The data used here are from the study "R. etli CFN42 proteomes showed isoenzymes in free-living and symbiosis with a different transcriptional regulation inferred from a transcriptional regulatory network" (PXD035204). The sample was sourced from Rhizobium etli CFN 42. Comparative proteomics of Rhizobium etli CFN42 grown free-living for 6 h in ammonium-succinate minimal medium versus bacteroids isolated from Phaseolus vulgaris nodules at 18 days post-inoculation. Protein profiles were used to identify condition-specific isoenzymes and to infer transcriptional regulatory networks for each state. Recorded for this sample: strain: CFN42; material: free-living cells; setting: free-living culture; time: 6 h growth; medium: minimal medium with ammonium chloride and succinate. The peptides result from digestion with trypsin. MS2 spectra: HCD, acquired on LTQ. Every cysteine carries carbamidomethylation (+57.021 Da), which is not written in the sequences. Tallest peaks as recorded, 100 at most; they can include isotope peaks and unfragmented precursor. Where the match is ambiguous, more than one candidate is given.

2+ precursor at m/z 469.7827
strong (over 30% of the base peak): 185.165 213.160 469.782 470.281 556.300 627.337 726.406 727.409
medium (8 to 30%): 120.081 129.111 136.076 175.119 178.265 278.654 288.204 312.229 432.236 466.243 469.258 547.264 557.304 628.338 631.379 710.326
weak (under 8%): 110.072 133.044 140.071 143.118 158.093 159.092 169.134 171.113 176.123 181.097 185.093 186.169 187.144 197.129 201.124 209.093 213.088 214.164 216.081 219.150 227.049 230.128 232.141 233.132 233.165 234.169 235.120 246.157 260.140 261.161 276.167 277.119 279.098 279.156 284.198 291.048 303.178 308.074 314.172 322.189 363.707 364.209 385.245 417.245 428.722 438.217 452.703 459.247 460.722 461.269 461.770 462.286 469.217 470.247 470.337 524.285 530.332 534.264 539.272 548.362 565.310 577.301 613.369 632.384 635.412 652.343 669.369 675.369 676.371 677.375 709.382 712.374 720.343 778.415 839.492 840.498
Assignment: VIVAPHFR
Confidence in the match: 0.99
Calculated monoisotopic mass: 937.5498 Da; Explained intensity: 66%; Cleavages seen: 7 of 7; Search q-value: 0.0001; Neutral mass: 937.551 Da; Order not shown by the fragments: none
Assigned peaks:
m/z 726.406: y6
m/z 469.782: parent 2+
m/z 185.165: a2
m/z 556.300: y4
m/z 213.160: b2
m/z 727.409: y6 isotope
m/z 627.337: y5
m/z 470.281: parent 2+ isotope
m/z 175.119: y1
m/z 278.654: y4 2+
m/z 557.304: y4 isotope
m/z 120.081: imm F
m/z 312.229: b3
m/z 628.338: y5 isotope
m/z 314.172: y5 2+
m/z 839.492: y7
m/z 461.269: parent-NH3 2+
m/z 110.072: imm H
m/z 279.156: y4 2+ isotope
m/z 186.169: a2 isotope
m/z 143.118: VA-CO internal
m/z 363.707: y6 2+
m/z 539.272: y4-NH3
m/z 235.120: PH internal
m/z 840.498: y7 isotope
m/z 214.164: b2 isotope
m/z 322.189: y2
m/z 709.382: y6-NH3
m/z 171.113: VA internal
m/z 284.198: IVA internal
m/z 158.093: y1-NH3
m/z 364.209: y6 2+ isotope
m/z 461.770: parent-NH3 2+ isotope
m/z 459.247: y3
m/z 176.123: y1 isotope